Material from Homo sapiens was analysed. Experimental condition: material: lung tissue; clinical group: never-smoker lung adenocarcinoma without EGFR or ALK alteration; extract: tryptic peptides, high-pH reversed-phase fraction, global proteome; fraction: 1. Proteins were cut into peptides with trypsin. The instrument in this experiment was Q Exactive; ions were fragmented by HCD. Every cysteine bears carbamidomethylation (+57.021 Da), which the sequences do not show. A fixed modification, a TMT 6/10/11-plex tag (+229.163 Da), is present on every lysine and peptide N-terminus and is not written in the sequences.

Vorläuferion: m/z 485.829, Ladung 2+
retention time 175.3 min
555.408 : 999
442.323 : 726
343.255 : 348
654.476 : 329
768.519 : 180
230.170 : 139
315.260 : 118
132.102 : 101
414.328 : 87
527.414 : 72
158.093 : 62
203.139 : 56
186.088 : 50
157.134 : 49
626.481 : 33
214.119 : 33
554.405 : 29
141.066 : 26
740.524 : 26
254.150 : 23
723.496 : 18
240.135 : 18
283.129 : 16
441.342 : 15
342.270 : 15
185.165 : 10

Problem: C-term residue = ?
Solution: L/I, that is, leucine or isoleucine.

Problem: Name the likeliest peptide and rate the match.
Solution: LVLVNAI [95%]

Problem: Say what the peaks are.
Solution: y1 (132.102), y2 (203.139), b1 (343.255), b2 (442.323), b3 (555.408), b4 (654.476), b5 (768.519), a1 (315.260), a2 (414.328), a3 (527.414), a4 (626.481), a5 (740.524), int. NA-CO (158.093), int. NA (186.088), int. VN (214.119), cleaved tag (230.170)

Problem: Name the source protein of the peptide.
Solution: Serpin I2 (SERPINI2, O75830), residues 177 to 183 (not unique: other genes encoding it, 6).

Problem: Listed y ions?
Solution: y1 and y2.

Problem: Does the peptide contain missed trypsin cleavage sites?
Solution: Count: 0.